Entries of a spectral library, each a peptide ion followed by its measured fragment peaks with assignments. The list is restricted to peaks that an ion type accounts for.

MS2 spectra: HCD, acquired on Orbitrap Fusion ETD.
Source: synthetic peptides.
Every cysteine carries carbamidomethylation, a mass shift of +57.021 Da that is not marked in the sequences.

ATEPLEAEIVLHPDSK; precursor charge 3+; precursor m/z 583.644
	(102.055,33) <E immonium>
	(110.071,49) <H immonium>
	(129.102,34) <y1-H2O>
	(145.097,24) <a2>
	(147.113,36) <y1>
	(155.081,50) <b2-H2O>
	(173.092,18) <b2>
	(234.144,38) <y2>
	(284.125,31) <b3-H2O>
	(446.224,61) <y4>
	(483.266,33) <y13+++>
	(540.268,23) <internal-PLEAE>
	(619.325,18) <y11++>
	(724.393,100) <y13++>
	(795.432,33) <y7>
	(1037.559,23) <y9>
Conf.: 90%

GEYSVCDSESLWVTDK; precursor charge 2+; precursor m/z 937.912
	(129.102,8) <y1-H2O>
	(136.076,100) <Y immonium>
	(147.113,17) <y1>
	(159.076,7) <a2>
	(187.070,32) <b2>
	(233.091,10) <internal-YS-H2O>
	(251.103,21) <internal-YS>
	(262.140,27) <y2>
	(276.064,8) <internal-CD>
	(350.135,32) <b3>
	(363.186,80) <y3>
	(387.203,7) <internal-SLW>
	(419.154,45) <b4-H2O>
	(437.166,23) <b4>
	(462.255,48) <y4>
	(463.266,7) <y4 iso1>
	(518.222,9) <b5-H2O>
	(648.336,64) <y5>
	(649.331,15) <y5 iso1>
	(761.423,10) <y6>
	(848.454,11) <y7>
	(1064.518,37) <y9>
	(1161.539,6) <y10-H2O>
	(1179.544,35) <y10>
	(1339.580,83) <y11>
	(1438.645,19) <y12>
	(1525.701,9) <y13>
Conf.: 99%

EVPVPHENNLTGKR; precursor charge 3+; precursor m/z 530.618
	(110.071,1) <H immonium>
	(169.133,11) <internal-VP-CO>
	(175.118,2) <y1>
	(197.128,6) <internal-VP>
	(201.123,24) <a2>
	(211.107,3) <b2-H2O>
	(229.118,5) <b2>
	(235.119,5) <internal-PH>
	(308.161,3) <b3-H2O>
	(360.235,2) <y3>
	(454.580,10) <y12+++>
	(461.283,6) <y4>
	(466.253,1) <y8++>
	(524.614,4) <precursor-H2O+++>
	(534.780,10) <y9++>
	(574.795,8) <y10-NH3++>
	(583.306,100) <y10++>
	(592.249,1) <internal-PHENN>
	(632.840,4) <y11++>
	(672.849,1) <y12-NH3++>
	(681.367,29) <y12++>
	(802.446,3) <y7>
	(931.495,6) <y8>
	(998.467,1) <b9-H2O>
	(1068.551,2) <y9>
	(1165.606,4) <y10>
Conf.: 99%